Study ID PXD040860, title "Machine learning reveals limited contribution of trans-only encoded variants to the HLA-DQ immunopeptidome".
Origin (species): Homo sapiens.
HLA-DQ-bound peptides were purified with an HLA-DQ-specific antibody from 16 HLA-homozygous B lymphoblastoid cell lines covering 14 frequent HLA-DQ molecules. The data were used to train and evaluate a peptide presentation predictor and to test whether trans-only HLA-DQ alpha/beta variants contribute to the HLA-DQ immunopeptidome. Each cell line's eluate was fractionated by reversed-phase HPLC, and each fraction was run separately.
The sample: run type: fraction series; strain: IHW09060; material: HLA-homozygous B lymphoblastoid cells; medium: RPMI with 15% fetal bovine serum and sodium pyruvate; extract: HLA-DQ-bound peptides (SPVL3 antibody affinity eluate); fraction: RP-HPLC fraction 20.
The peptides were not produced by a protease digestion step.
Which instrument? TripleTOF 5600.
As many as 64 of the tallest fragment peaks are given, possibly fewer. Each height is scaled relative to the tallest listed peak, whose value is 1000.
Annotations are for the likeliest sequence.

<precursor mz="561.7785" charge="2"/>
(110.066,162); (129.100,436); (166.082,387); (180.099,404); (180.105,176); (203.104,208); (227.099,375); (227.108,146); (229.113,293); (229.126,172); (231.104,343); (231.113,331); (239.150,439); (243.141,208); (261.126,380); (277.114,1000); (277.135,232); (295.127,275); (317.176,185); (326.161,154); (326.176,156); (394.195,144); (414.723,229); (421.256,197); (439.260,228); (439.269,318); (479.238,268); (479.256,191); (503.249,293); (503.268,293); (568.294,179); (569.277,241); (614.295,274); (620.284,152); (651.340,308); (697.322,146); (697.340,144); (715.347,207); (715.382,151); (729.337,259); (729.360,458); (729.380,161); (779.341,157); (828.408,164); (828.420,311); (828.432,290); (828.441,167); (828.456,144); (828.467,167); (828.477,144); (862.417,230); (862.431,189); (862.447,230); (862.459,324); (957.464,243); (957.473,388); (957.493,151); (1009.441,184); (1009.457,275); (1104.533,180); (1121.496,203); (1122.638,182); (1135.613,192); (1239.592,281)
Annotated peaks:
ion	m/z
y1	166.082
b2	261.126
y2-H2O	277.114
y2	295.127
PEV internal	326.176
y3	394.195
b7(2+)	414.723
b4-CH4SO	439.269
b8(2+)	479.238
b4	503.268
y5	620.284
b6	729.360
b7	828.432
y7	862.431
b8	957.473
y8	1009.457
Peptide: IM[Oxidation]KNPEVEF - high, 99%
Modifications: oxidation on M2
Molecular formula: C50H79N11O16S
Theoretical neutral mass: 1121.5427 Da
Mass error: -0.2 ppm
Share of listed intensity explained: 32%
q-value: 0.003
Neutral mass: 1121.542 Da
Residues the ladder does not order: K3-N4, P5-E6